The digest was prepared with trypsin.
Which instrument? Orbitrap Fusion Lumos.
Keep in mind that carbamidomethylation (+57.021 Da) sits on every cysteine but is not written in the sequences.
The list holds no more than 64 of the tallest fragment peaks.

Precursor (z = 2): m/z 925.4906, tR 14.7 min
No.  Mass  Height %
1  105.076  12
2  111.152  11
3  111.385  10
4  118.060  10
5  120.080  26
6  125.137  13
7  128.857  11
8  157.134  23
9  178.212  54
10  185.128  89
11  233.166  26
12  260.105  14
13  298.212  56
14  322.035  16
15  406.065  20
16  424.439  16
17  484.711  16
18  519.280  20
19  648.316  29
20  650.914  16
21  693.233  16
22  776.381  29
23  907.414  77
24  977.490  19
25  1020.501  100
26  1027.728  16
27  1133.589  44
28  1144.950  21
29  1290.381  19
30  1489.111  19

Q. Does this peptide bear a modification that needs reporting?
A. No modifications to list.

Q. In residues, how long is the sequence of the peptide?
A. It contains 17 residues.

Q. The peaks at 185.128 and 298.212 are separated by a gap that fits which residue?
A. The gap comes to 113.084. The residue that fits is leucine or isoleucine (L/I), residue mass 113.084.

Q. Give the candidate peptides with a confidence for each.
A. LALFNSAILMQESGEVK (confident, 99%)

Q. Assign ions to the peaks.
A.
immonium F	120.080
a2	157.134
b2	185.128
internal MQ	260.105
b3	298.212
y5	519.280
y6	648.316
y7	776.381
y8	907.414
y9	1020.501
y10	1133.589